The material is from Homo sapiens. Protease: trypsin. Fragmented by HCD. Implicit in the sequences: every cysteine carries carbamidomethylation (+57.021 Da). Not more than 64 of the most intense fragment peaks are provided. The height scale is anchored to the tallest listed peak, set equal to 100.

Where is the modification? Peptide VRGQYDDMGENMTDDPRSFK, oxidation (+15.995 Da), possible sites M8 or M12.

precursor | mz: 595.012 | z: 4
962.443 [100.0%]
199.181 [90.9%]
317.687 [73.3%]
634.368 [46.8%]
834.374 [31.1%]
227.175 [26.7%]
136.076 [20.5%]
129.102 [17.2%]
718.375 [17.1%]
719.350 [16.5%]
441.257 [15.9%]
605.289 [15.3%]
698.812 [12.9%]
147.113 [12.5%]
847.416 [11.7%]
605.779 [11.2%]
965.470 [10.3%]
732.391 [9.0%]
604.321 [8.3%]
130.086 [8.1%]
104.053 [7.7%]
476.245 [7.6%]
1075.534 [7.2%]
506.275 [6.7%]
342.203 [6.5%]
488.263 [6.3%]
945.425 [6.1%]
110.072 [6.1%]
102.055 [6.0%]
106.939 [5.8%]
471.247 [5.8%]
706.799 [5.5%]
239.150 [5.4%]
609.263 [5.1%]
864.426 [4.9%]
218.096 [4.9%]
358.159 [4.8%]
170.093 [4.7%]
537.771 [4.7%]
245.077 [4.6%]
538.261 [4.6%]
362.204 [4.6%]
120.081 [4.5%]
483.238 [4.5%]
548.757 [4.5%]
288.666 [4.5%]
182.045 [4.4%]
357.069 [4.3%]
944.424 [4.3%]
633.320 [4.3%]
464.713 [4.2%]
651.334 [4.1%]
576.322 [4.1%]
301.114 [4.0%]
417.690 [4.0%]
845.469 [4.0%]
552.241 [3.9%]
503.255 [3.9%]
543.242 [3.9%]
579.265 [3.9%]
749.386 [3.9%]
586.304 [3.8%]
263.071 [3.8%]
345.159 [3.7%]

The modified residue is M8: VRGQYDDM[Oxidation]GENMTDDPRSFK. The ion evidence from y9++ at 548.757, y10++ at 605.779 and y12++ at 698.812 matches a modified M8 and not a modification on M12.

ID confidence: 0.99
What each peak is: 102.055 is imm(E) | 104.053 is imm(M) | 120.081 is imm(F) | 129.102 is y1-H2O | 130.086 is y1-NH3 | 136.076 is imm(Y) | 147.113 is y1 | 239.150 is b2-NH3 | 263.071 is int DM[Oxidation] | 301.114 is int GEN | 317.687 is y5++ | 417.690 is b7++ | 441.257 is b4 | 483.238 is y8++ | 488.263 is int PRSF | 548.757 is y9++ | 576.322 is a5 | 586.304 is b5-H2O | 604.321 is b5 | 605.779 is y10++ | 634.368 is y5 | 698.812 is y12++ | 719.350 is b6 | 834.374 is b7 | 864.426 is y7 | 965.470 is y8
Further peaks fit a co-eluting peptide: LACIVETAQGK (2+), giving 345.159 is b3 | 633.320 is y6 | 732.391 is y7 | 845.469 is y8